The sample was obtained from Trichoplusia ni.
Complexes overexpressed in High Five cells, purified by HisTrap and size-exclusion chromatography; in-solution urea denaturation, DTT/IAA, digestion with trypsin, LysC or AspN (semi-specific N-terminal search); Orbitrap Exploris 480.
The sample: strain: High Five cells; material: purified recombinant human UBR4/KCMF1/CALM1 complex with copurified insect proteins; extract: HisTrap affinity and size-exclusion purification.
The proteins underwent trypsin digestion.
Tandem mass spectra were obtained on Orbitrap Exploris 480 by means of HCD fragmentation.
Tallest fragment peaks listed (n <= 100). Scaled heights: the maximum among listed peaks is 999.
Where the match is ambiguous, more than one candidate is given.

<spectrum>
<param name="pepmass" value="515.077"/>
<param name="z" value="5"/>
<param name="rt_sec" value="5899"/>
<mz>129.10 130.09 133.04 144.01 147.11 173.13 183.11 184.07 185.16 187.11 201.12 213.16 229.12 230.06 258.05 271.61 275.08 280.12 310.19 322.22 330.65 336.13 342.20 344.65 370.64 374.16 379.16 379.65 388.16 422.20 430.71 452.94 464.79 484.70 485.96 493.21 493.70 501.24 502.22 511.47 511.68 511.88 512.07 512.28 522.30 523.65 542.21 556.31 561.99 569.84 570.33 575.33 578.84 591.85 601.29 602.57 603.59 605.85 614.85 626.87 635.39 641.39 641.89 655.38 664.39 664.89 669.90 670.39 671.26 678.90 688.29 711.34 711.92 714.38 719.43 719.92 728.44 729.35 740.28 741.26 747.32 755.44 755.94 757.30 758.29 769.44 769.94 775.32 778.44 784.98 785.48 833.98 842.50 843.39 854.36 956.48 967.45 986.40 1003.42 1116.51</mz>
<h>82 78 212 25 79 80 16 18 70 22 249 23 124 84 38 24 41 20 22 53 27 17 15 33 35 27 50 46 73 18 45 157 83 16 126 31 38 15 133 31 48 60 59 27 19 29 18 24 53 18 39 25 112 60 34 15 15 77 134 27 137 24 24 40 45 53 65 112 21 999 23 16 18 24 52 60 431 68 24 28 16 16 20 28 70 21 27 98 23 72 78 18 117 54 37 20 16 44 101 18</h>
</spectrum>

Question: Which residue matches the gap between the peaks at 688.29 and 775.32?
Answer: Gap of 87.03 observed, consistent with residue mass 87.03 for serine (S).

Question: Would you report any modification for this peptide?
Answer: Yes, it is modified: carbamidomethylation on C1.

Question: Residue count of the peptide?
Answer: Peptide length = 22 residues.

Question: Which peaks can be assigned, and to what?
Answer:
129.10 → y1-18
130.09 → y1-17
133.04 → a1
147.11 → y1
173.13 → int SL-28
183.11 → int SL-18
185.16 → int LV-28
187.11 → int VS
201.12 → int SL
213.16 → int LV
229.12 → int LD
258.05 → b2-17
271.61 → b4-17(2+)
275.08 → b2
280.12 → b4(2+)
310.19 → y8(3+)
322.22 → y6(2+)
336.13 → b5-17(2+)
342.20 → int LDL
344.65 → b5(2+)
379.16 → b6-18(2+)
379.65 → b6-17(2+)
388.16 → b6(2+)
452.94 → y12(3+)
464.79 → y8(2+)
485.96 → y13(3+)
493.21 → b8-18(2+)
493.70 → b8-17(2+)
501.24 → int QRES
502.22 → b8(2+)
511.47 → parent-18(5+)
511.68 → parent-17(5+)
511.88 → parent-17(5+) iso1
512.07 → parent-17(5+) iso2
512.28 → parent-17(5+) iso3
522.30 → y9(2+)
523.65 → y14(3+)
542.21 → b4-17
561.99 → y15(3+)
569.84 → y10-18(2+)
570.33 → y10-17(2+)
578.84 → y10(2+)
626.87 → y11-17(2+)
635.39 → y11(2+)
669.90 → y12-18(2+)
670.39 → y12-17(2+)
671.26 → b5-17
678.90 → y12(2+)
688.29 → b5
719.43 → y13-18(2+)
719.92 → y13-17(2+)
728.44 → y13(2+)
747.32 → a6
755.44 → y7-17
757.30 → b6-18
758.29 → b6-17
775.32 → b6
784.98 → y14(2+)
785.48 → y14(2+) iso1
833.98 → y15-17(2+)
842.50 → y15(2+)
986.40 → b8-17
1003.42 → b8
1116.51 → b9

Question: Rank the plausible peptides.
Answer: C[Carbamidomethyl]NQRESLDLVSLIDREGRALVK, probability 0.99

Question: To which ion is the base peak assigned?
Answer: You are looking at y12(2+) at m/z 678.90, which corresponds to the last 12 residues (SLIDREGRALVK), charge 2+.